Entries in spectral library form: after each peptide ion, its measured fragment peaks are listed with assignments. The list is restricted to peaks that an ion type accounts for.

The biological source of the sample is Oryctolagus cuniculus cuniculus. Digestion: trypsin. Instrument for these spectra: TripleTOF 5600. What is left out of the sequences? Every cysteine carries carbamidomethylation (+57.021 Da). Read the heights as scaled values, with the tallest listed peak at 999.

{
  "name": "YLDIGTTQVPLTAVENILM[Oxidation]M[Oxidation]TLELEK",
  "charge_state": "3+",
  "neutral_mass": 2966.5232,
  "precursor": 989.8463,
  "x": [136.074, 147.110, 249.162, 258.141, 276.160, 389.241, 392.185, 505.257, 518.278, 562.278, 663.344, 732.410, 815.450, 879.434, 973.492, 974.465, 991.490, 1026.469, 1139.586],
  "int": [999, 267, 975, 223, 191, 422, 779, 243, 305, 191, 166, 338, 269, 153, 153, 153, 458, 191, 153],
  "label": ["immonium Y", "y1", "a2", "y2-18", "y2", "y3", "b3", "b4", "y4", "b5", "b6", "y6", "y7-64", "y7", "b9-18", "b9-17", "b9", "y8", "y9"]
}
Estimated probability: 0.99

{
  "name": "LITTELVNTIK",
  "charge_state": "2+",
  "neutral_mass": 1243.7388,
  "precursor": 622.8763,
  "x": [129.102, 130.085, 147.113, 199.179, 227.177, 260.197, 297.157, 314.134, 315.164, 328.224, 332.144, 361.242, 428.253, 445.231, 475.297, 574.353, 687.441, 798.481, 816.477, 917.548, 1018.584],
  "int": [250, 152, 157, 999, 262, 114, 128, 464, 195, 114, 306, 171, 103, 407, 340, 327, 509, 108, 477, 353, 996],
  "label": ["y1-18", "y1-17", "y1", "a2", "b2", "y2", "internal VNT-18", "internal TTE-18", "internal VNT", "b3", "internal TTE", "y3", "internal LVNT", "internal ITTE", "y4", "y5", "y6", "y7-18", "y7", "y8", "y9"]
}
Estimated probability: 0.99

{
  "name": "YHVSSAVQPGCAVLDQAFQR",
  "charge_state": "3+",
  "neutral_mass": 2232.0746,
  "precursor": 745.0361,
  "x": [101.072, 120.081, 136.077, 158.093, 175.120, 301.131, 315.116, 345.177, 400.202, 598.302, 627.293, 645.302, 649.341, 735.365, 764.367, 872.431, 877.455, 976.524, 1047.554, 1361.667],
  "int": [117, 235, 999, 124, 190, 358, 177, 124, 249, 141, 143, 281, 365, 501, 258, 142, 331, 131, 101, 145],
  "label": ["immonium Q", "immonium F", "immonium Y", "y1-17", "y1", "b2", "internal PGC", "internal VSSA", "b3", "internal PGCAVL", "b6-18", "b6", "y5", "b14^2+", "y6", "b8", "y7", "y8", "y9", "y12"]
}
Estimated probability: 0.99

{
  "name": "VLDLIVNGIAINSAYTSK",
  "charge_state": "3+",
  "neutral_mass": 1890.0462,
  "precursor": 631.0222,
  "x": [136.076, 147.115, 185.165, 213.158, 229.118, 234.143, 285.152, 328.188, 335.191, 342.199, 441.272, 498.247, 525.279, 569.292, 770.360, 824.494, 865.429, 937.469, 954.475, 1238.632],
  "int": [159, 266, 319, 216, 750, 428, 425, 999, 524, 358, 683, 319, 159, 159, 379, 286, 213, 106, 577, 106],
  "label": ["immonium Y", "y1", "a2", "b2", "internal LD", "y2", "y5^2+", "b3", "y3", "internal LDL", "b4", "y4", "y10-18^2+", "y5", "y7", "b8", "y8-18", "y9-17", "y9", "y12"]
}
Estimated probability: 0.99

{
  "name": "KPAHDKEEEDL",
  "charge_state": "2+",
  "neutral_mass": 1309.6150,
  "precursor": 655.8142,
  "x": [110.072, 132.102, 226.156, 241.083, 247.127, 253.093, 259.095, 279.181, 297.188, 324.131, 373.169, 381.190, 416.242, 421.181, 434.243, 532.757, 549.275, 590.269, 591.770, 677.373, 762.359, 788.419, 806.406, 859.369, 877.371, 935.468, 1014.442, 1064.505, 1085.489, 1161.507, 1164.522, 1179.516, 1182.527],
  "int": [469, 188, 284, 331, 379, 612, 215, 191, 164, 285, 191, 355, 178, 559, 262, 425, 935, 748, 287, 167, 430, 191, 384, 169, 399, 218, 640, 292, 334, 670, 240, 191, 999],
  "label": ["immonium H", "y1", "b2", "internal EE-18", "y2", "internal HD", "internal EE", "b3-18", "b3", "internal AHD", "y6-17^2+", "internal HDK", "b4-18", "internal PAHD", "b4", "b9^2+", "b5", "b10^2+", "y10^2+", "b6", "y6", "b7-18", "b7", "y7-18", "y7", "b8", "y8", "b9", "y9", "b10-18", "y10-18", "b10", "y10"]
}
Estimated probability: 0.99